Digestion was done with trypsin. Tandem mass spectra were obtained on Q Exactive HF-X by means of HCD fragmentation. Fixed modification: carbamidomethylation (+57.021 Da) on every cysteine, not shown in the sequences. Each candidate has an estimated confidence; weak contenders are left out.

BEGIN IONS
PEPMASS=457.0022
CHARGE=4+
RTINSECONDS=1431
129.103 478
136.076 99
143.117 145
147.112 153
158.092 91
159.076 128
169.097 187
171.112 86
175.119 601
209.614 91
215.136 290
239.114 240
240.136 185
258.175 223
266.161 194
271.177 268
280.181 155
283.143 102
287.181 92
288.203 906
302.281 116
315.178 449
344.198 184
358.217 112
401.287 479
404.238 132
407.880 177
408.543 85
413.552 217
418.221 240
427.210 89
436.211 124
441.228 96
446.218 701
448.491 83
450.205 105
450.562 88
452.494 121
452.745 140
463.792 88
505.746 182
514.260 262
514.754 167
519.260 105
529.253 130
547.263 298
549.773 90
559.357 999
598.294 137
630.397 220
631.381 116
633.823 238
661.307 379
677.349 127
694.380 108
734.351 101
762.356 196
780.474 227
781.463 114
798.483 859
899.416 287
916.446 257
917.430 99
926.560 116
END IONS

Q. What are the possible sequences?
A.
* RGTMTNTHKPAATGIIR	very high

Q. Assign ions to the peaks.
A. 175.119 = y1; 288.203 = y2; 401.287 = y3; 559.357 = y5; 280.181 = y5^2+; 630.397 = y6; 798.483 = y8; 463.792 = y9^2+; 315.178 = b3; 158.092 = b3^2+; 446.218 = b4; 547.263 = b5; 661.307 = b6; 762.356 = b7; 899.416 = b8; 450.205 = b8^2+; 514.260 = b9^2+; 633.823 = b12^2+; 271.177 = y2-NH3; 780.474 = y8-H2O; 781.463 = y8-NH3; 529.253 = b5-H2O; 505.746 = b9-NH3^2+; 287.181 = a3; 418.221 = a4; 452.494 = precursor-H2O^4+; 452.745 = precursor-NH3^4+; 143.117 = internal GI-CO; 159.076 = internal GT; 169.097 = internal PA; 171.112 = internal GI; 239.114 = internal TH; 240.136 = internal PAA; 266.161 = internal HK

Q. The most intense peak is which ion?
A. The peak at m/z 559.357 is assigned to y5, which represents the last 5 residues (TGIIR), charge 1+.